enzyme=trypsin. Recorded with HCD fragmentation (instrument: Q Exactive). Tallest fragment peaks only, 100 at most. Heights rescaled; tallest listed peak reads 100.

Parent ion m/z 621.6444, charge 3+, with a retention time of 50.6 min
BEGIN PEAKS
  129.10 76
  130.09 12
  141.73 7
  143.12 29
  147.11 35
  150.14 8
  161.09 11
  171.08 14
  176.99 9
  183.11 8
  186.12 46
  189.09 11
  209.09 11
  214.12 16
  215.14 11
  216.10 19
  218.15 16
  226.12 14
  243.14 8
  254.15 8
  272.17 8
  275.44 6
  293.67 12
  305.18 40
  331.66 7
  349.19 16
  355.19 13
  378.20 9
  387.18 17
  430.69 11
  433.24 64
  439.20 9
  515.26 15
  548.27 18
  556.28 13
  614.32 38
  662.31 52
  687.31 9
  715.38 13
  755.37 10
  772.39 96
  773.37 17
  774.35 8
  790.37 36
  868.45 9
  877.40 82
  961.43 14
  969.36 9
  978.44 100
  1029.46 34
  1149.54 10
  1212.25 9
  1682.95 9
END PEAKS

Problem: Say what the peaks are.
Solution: 147.11 y1 +K | 218.15 y2 +A | 305.18 y3 +S | 433.24 y5 +GA | 548.27 y6 +D | 662.31 y7 +N | 331.66 y7 2+ | 790.37 y8 +Q | 877.40 y9 +S | 439.20 y9 2+ | 978.44 y10 +T | 243.14 b2 +NK | 515.26 b5 +GTN | 614.32 b6 +V | 715.38 b7 +T | 772.39 b8 +G | 129.10 y1-H2O | 130.09 y1-NH3 | 430.69 y9-NH3 2+ | 961.43 y10-NH3 | 226.12 b2-NH3 | 349.19 b7-H2O 2+ | 755.37 b8-NH3 | 868.45 b9-NH3 | 161.09 int(TS-CO) | 171.08 int(TS-H2O) | 186.12 int(KG) | 189.09 int(TS) | 214.12 int(NV) | 215.14 int(IT) | 216.10 int(TN)

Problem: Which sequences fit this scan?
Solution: {"NKGTNVTGITSQNDGASAK": "99%"}